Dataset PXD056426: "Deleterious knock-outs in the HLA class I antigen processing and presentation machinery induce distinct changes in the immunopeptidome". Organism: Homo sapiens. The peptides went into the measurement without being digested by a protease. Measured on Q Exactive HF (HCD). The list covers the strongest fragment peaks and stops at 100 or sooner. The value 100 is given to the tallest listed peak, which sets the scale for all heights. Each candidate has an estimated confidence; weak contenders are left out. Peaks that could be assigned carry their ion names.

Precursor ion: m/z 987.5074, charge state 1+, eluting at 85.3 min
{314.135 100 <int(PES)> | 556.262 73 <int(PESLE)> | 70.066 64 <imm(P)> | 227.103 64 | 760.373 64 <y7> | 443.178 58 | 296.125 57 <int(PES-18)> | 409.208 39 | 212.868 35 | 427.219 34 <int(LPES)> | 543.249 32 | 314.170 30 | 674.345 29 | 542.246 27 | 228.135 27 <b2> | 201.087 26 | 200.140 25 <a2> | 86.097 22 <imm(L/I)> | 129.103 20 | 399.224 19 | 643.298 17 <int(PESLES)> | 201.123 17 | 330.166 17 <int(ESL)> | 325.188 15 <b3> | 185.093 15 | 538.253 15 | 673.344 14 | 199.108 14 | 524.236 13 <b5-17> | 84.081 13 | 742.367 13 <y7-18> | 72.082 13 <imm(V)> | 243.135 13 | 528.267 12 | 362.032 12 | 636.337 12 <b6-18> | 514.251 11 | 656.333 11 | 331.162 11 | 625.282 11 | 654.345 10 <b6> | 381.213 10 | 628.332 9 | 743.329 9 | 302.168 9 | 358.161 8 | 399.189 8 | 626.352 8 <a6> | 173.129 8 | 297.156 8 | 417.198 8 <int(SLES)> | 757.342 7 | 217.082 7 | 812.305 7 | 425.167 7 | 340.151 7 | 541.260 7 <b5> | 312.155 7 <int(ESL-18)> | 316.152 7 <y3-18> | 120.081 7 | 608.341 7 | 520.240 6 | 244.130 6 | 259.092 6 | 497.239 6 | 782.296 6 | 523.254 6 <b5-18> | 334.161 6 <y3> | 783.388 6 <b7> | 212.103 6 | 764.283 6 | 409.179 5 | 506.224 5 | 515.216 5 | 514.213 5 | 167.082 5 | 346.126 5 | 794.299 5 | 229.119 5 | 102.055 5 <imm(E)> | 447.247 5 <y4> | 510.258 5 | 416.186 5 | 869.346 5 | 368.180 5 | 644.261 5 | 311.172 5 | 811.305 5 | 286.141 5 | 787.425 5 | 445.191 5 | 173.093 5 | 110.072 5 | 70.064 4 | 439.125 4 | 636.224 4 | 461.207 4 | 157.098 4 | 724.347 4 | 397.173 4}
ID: NLPESLESV (very strong, 99%)
Modified residues: none
Molecular formula: C42H70N10O17
Species: Homo sapiens
Residues the ladder does not order: N1-L2, E4-S5, S8-V9